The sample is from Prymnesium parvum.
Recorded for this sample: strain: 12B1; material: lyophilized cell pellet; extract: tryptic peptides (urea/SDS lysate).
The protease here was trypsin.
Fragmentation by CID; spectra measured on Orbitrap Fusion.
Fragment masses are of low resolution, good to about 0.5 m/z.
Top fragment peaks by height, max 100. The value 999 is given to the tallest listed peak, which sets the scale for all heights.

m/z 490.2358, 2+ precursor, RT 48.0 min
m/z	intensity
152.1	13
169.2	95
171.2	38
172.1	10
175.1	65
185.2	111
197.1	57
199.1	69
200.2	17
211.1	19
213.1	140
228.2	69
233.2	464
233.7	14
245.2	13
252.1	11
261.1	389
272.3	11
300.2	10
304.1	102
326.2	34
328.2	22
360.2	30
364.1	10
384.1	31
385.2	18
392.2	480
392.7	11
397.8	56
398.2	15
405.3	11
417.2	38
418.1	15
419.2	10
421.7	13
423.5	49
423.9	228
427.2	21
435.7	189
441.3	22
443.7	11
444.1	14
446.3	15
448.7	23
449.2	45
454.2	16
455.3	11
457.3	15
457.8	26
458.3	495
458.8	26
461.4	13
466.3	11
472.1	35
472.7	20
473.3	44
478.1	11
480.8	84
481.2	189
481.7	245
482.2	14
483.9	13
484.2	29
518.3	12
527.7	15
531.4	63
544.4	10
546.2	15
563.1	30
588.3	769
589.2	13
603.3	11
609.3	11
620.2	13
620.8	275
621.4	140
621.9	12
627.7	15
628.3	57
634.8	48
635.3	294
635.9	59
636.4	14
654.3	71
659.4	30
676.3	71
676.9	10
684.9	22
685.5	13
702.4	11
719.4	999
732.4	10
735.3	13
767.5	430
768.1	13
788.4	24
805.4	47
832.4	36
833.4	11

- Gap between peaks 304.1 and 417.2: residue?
  The gap is 113.1, which matches leucine or isoleucine (L/I), residue mass 113.1.

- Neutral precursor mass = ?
  With 1.00728 as the proton mass, (m/z − 1.00728) × 2 = 978.457 Da.

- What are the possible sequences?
  M[Oxidation]LMGNLER
Posterior probability: 99%

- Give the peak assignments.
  [(175.1, "y(1)"), (304.1, "y(2)"), (417.2, "y(3)"), (531.4, "y(4)"), (588.3, "y(5)"), (719.4, "y(6)"), (360.2, "y(6)^2"), (832.4, "y(7)"), (261.1, "b(2)"), (392.2, "b(3)"), (449.2, "b(4)"), (676.3, "b(6)"), (805.4, "b(7)"), (659.4, "b(6)-NH3"), (788.4, "b(7)-NH3"), (233.2, "a(2)"), (481.2, "precursor-H2O^2"), (589.2, "y(5) M+1"), (833.4, "y(7) M+1")]

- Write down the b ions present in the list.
  b2, b3, b4, b6 and b7.

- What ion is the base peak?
  The identity of the m/z 719.4 peak is y(6): the last 6 residues (MGNLER), charge 1+.

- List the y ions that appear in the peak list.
  y1, y2, y3, y4, y5, y6 and y7.